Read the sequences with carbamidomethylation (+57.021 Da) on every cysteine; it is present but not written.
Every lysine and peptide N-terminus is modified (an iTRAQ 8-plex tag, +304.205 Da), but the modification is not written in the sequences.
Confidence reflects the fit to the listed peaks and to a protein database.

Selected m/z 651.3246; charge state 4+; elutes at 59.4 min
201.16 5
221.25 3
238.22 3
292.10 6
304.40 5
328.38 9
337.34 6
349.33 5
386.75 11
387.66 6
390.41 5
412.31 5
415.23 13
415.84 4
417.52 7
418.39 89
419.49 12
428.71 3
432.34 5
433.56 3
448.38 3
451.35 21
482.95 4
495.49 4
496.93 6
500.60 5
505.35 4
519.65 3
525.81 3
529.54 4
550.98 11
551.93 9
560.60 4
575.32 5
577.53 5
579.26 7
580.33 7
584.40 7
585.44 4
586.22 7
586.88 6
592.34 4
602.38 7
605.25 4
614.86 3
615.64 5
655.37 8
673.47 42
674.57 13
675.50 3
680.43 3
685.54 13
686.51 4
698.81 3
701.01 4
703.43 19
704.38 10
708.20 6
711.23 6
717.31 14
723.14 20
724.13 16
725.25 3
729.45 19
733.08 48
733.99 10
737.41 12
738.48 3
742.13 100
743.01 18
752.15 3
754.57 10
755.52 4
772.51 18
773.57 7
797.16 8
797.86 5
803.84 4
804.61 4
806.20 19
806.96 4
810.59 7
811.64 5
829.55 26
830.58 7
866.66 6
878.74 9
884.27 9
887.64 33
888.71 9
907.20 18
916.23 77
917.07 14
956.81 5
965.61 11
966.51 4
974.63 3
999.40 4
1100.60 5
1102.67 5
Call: IPSAVGYQPTLATDM(ox)GTM(ox)QER (very high)
Modified residues: oxidation on M15 and oxidation on M18 | Elemental formula: C103[13C]7H180N29[15N]O38S2 | Mass error: -1.1 ppm | Intensity explained: 57% | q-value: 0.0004
Assigned peaks: b5²⁺ 386.75, y3-NH3 415.23, b1 418.39, b1 isotope 419.49, y3 432.34, y9²⁺ 550.98, y4 579.26, b3-H2O 584.40, b3-H2O isotope 585.44, b3 602.38, b4-H2O 655.37, b4 673.47, b4 isotope 674.57, y5 680.43, y13-H2O²⁺ 733.08, y6 737.41, y6 isotope 738.48, y13²⁺ 742.13, b5-H2O 754.57, b5-H2O isotope 755.52, b5 772.51, b5 isotope 773.57, y14²⁺ 806.20, b6 829.55, b6 isotope 830.58, y7 884.27, y15²⁺ 887.64, y16²⁺ 916.23, y17²⁺ 965.61, b7-H2O 974.63, y8 999.40, b8-H2O 1102.67

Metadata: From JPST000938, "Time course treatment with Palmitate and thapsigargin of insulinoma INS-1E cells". The sample under study is from Rattus rattus. Conditions of this sample: material: INS-1E insulinoma cells; strain: INS-1E. Enzyme used for proteolysis: trypsin. Spectra were recorded on LTQ Orbitrap Velos using CID fragmentation. Fragments were measured at unit resolution, so match them within 0.5 m/z.